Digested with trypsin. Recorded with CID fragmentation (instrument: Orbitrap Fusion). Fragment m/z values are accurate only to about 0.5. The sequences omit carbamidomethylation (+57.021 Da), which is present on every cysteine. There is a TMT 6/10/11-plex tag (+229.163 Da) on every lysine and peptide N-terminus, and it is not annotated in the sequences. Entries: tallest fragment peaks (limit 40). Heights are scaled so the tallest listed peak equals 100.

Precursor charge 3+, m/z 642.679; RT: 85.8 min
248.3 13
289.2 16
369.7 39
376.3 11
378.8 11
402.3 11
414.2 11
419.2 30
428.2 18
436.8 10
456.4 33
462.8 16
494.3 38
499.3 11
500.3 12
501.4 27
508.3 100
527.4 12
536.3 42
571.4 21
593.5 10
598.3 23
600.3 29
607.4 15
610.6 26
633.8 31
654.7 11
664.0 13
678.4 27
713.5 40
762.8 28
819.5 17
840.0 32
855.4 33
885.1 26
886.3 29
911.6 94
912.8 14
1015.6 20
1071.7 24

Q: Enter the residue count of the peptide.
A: It has 16 residues.

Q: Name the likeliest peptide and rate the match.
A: HCGATVCPTLVVLGGR (prob. 99%)

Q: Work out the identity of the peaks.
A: y3 at 289.2; y4 at 402.3; y5 at 501.4; y6 at 600.3; y7 at 713.5; y9 at 911.6; y9^2 at 456.4; y10 at 1071.7; y10^2 at 536.3; b5^2 at 378.8; b6 at 855.4; b6^2 at 428.2; b7 at 1015.6; b7^2 at 508.3; b9^2 at 607.4; b10^2 at 664.0; b13^2 at 819.5; b9-H2O^2 at 598.3; a2 at 499.3; b2 or y10-H2O^2 at 527.4; y9 iso1 at 912.8

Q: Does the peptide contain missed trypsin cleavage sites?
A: None.

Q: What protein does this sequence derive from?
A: Uncharacterized protein (PAPYR_7772, A0ABQ8UHE5), residues 809 to 824.